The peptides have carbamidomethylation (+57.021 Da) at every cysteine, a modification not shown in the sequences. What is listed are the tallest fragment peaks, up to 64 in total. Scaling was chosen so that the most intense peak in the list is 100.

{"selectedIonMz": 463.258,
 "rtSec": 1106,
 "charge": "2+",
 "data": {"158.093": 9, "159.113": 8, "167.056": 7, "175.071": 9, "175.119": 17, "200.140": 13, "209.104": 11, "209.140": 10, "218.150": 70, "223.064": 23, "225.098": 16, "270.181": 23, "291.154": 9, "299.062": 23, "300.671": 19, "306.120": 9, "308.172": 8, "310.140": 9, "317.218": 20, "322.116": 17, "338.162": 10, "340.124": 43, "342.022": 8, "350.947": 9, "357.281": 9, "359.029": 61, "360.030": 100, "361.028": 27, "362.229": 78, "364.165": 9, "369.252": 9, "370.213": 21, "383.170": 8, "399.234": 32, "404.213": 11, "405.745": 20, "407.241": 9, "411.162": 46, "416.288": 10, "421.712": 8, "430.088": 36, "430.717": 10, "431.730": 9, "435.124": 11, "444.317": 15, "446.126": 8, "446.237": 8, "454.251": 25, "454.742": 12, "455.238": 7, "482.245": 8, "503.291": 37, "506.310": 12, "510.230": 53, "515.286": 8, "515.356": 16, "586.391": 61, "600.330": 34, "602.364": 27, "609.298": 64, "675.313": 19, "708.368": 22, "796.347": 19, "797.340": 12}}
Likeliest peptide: DSHAVVVAK [99%]
Molecular formula: C40H68N12O13
Monoisotopic mass: 924.5029 Da
Protein match: DNA-directed RNA polymerase subunit beta (rpoB, O67762)
Residues: 792-800
Protein's organism: Aquifex aeolicus
Peak identities:
218.150 y2
317.218 y3
416.288 y4
515.356 y5
586.391 y6
362.229 y7++
405.745 y8++
340.124 b3
411.162 b4
510.230 b5
609.298 b6
708.368 b7
200.140 y2-H2O
322.116 b3-H2O
175.071 a2
383.170 a4
454.251 p-H2O++
454.742 p-NH3++
209.104 HA internal
225.098 SH internal
270.181 AVV internal
308.172 HAV internal
369.252 AVVV internal
407.241 HAVV internal

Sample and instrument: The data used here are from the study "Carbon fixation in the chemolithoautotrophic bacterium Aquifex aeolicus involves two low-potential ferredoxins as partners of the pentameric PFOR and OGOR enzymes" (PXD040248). The sample was obtained from Aquifex aeolicus. Experimental condition: strain: VF5; material: cells; medium: SME mineral medium with thiosulfate under H2/CO2; time: late exponential phase; extract: total protein extract (5% SDS), S-Trap digestion. Digestion protease: trypsin. The instrument in this experiment was Q Exactive; ions were fragmented by HCD.